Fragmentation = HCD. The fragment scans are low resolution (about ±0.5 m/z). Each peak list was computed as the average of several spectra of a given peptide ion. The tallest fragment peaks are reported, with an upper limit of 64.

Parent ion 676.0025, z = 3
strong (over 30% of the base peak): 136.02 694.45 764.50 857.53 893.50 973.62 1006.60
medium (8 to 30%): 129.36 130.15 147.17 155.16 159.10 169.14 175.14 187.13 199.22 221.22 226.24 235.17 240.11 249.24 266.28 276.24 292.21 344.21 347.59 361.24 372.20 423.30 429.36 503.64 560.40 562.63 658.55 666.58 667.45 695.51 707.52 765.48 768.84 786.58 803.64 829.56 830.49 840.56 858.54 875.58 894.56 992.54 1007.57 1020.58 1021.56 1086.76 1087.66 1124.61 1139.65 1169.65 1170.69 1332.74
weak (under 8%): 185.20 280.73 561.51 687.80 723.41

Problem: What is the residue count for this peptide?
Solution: Length: 16 residues.

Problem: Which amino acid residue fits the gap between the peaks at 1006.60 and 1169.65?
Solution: The peaks are 163.05 apart, matching tyrosine (Y) with residue mass 163.06.

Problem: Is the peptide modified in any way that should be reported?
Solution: Nope.

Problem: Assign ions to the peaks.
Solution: 175.14 y_1+, 276.24 y_2+, 423.30 y_3+, 560.40 y_4+, 280.73 y_4++, 707.52 y_5+, 764.50 y_6+, 893.50 y_7+, 1006.60 y_8+, 1169.65 y_9+, 1332.74 y_10+, 372.20 b_3+, 235.17 b_4++, 694.45 b_6+, 857.53 b_7+, 429.36 b_7++, 1020.58 b_8+, 840.56 b_7-NH3+, 344.21 a_3+, 829.56 a_7+, 136.02 immonium Y, 561.51 y_4+ 13C, 695.51 b_6+ 13C, 765.48 y_6+ 13C, 858.54 b_7+ 13C, 894.56 y_7+ 13C, 1007.57 y_8+ 13C, 1021.56 b_8+ 13C, 1170.69 y_9+ 13C

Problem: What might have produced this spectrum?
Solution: RNTPPQYYLEGFHFTR
Confidence in the match: 0.99

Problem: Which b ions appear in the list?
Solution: b3, b4, b6, b7 and b8.

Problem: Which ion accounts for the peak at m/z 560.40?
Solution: The peak at m/z 560.40 comes from y_4+, that is, the last 4 residues (HFTR), charge 1+.